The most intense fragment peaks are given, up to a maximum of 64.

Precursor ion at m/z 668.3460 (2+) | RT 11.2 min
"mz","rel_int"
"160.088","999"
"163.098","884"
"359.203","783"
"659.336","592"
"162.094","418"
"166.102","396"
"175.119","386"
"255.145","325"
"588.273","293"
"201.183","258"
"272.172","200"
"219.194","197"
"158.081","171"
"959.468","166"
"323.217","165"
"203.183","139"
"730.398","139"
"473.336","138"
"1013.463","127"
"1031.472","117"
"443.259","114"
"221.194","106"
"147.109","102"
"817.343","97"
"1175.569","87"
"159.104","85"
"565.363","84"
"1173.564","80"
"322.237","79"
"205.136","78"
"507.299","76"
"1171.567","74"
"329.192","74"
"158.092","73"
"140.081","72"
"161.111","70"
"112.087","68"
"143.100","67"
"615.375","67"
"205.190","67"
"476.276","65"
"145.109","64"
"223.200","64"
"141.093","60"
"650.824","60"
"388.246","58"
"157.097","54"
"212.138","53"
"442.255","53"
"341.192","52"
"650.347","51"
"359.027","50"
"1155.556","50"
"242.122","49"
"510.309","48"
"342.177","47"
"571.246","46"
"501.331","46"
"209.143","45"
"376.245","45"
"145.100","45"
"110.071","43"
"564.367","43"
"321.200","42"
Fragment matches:
175.12,y1
272.17,y2
359.20,y3
588.27,y5
817.34,y7
158.09,y1-NH3
255.15,y2-NH3
341.19,y3-H2O
342.18,y3-NH3
571.25,y5-NH3
501.33,b2-H2O
615.38,b3-H2O
730.40,b4-H2O
959.47,b6-H2O
659.34,precursor-H2O++
112.09,immonium R-NH3
Ranked matches:
1. [iTRAQ8plex]-TLNDNDSPR (good, 90%)
Theoretical neutral mass: 1334.6733 Da
Precursor error: +3.1 ppm

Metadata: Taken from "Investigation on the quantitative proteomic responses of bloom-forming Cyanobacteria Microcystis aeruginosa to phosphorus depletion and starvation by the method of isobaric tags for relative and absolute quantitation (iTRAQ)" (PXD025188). The origin of the sample is Microcystis aeruginosa. Recorded for this sample: strain: FACHB-905; material: cells; medium: BG-11 with varied phosphorus; time: 7 days; mixed conditions: phosphorus 5.4 mg/L (2 replicates), 0.054 mg/L (3 replicates), 0 mg/L (3 replicates); fraction: SCX fraction 6. The sample was digested using trypsin. Tandem mass spectra were obtained on Q Exactive HF by means of HCD fragmentation.